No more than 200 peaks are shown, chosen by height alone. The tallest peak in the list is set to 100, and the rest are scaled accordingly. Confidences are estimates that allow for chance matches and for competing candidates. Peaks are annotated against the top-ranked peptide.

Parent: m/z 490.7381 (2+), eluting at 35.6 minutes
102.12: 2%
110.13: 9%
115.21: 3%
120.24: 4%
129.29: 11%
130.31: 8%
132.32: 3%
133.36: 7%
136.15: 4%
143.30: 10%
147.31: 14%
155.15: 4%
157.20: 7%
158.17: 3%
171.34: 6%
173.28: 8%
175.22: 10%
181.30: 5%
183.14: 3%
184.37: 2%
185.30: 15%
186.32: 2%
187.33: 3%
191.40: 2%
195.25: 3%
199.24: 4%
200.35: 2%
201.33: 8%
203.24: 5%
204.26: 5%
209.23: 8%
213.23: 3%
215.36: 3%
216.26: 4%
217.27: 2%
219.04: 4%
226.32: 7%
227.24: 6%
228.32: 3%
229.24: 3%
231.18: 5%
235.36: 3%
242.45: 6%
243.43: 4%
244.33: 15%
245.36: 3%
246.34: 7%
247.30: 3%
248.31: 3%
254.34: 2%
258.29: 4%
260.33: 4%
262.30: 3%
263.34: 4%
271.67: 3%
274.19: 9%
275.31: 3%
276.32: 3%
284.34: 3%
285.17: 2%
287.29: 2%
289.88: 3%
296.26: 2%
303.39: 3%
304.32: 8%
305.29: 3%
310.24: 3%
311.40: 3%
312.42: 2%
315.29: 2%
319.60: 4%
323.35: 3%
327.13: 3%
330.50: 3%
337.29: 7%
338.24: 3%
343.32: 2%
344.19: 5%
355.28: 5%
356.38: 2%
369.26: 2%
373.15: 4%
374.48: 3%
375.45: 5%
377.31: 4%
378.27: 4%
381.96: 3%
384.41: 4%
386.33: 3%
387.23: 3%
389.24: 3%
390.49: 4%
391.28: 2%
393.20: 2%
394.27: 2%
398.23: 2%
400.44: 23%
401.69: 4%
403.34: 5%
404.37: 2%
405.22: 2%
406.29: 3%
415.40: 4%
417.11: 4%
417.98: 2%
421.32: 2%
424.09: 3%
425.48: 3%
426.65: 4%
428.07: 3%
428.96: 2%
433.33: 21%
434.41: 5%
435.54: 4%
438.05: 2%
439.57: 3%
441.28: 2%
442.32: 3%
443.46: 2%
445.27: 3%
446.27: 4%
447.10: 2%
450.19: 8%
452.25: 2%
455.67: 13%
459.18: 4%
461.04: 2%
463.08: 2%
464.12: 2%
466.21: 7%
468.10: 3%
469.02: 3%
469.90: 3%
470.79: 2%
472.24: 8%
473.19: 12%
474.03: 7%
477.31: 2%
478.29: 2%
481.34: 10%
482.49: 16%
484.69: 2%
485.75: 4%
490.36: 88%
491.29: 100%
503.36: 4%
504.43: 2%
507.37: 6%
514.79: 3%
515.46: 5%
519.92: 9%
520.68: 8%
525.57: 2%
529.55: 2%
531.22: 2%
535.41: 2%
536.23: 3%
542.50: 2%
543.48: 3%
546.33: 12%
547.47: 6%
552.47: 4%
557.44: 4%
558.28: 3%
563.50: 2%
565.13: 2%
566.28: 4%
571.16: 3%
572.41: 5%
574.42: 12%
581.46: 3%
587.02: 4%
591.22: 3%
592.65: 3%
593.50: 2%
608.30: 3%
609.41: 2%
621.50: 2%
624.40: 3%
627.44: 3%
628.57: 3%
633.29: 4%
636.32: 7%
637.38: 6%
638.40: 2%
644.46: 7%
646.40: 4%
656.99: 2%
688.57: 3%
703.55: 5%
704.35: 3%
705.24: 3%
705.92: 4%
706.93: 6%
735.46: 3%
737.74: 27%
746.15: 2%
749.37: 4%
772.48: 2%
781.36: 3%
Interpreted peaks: 737.74 is y6, 244.33 is b2, 147.31 is y1, 129.29 is y1-18, 246.34 is y2, 216.26 is a2, 120.24 is imm(F), 735.46 is b6
Peptide: ENETNFVK
Est. probability: 0.75
Runners-up: other - 0.25

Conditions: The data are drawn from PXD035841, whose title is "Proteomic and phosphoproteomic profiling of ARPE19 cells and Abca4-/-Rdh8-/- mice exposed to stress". Species listed for the study: Homo sapiens and Mus musculus. The sample: genotype: Abca4-/-Rdh8-/- double knockout; material: retina. Digestion of the proteins employed trypsin. Peptides were fragmented with HCD and the spectra were recorded on Orbitrap Fusion Lumos. Expect fragment mass errors of up to 0.5 m/z.